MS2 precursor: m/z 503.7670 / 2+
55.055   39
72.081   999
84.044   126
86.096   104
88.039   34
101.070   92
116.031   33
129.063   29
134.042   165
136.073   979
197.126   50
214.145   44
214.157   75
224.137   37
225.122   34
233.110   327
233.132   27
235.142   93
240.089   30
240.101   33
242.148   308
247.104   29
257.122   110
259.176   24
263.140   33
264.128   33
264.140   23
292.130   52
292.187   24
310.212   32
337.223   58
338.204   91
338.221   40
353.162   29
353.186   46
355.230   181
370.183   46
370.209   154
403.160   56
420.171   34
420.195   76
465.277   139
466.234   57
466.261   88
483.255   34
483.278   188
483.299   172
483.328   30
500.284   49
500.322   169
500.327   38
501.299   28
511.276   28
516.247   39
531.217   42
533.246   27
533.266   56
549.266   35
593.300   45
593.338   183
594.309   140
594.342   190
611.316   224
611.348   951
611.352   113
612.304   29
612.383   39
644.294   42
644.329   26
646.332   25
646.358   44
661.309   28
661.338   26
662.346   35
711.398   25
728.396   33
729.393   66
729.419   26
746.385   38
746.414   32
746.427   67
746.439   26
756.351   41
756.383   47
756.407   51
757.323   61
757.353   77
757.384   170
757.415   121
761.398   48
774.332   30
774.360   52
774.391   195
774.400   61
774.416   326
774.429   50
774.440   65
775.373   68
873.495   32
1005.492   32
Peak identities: 134.04 [y1 +D], 233.11 [y2 +V], 242.15 [b2 +QI], 355.23 [b3 +L], 483.30 [b4 +Q], 611.35 [b5 +Q], 774.42 [b6 +Y], 873.50 [b7 +V], 116.03 [y1-H2O], 224.14 [b2-H2O], 225.12 [b2-NH3], 337.22 [b3-H2O], 338.20 [b3-NH3], 465.28 [b4-H2O], 466.26 [b4-NH3], 593.34 [b5-H2O], 594.31 [b5-NH3], 756.41 [b6-H2O], 757.38 [b6-NH3], 101.07 [a1], 214.16 [a2], 746.41 [a6], 235.14 [internal YV-CO], 257.12 [internal QQ], 263.14 [internal YV], 292.13 [internal QY], 370.21 [internal LQQ], 533.27 [internal LQQY], 72.08 [immonium V], 84.04 [immonium Q-NH3], 86.10 [immonium L/I], 88.04 [immonium D], 136.07 [immonium Y]
Best match: QILQQYVD [secure, 99%]
PTMs: none
Molecular formula: C45H71N11O15
Mass error: +6.3 ppm
Intensity explained: 56%
Bond coverage: 6 of 7
Source protein: Thioredoxin (Lreu_0539, A5VIY3)
Precursor neutral mass: 1005.519 Da

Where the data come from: The study characterizes membrane vesicles shed by Lactobacillus species and compares the protein content of purified vesicles with that of the producing cell pellets. Vesicles and pellets were harvested at 60 h from anaerobic MRS cultures in biological triplicate and analysed by shotgun proteomics. Sample conditions: organism: Lactobacillus reuteri; strain: ATCC 23272; material: cell pellet; time: 60 h growth; medium: MRS broth, anaerobic. Digestion of the proteins employed trypsin. Measured on TripleTOF 5600.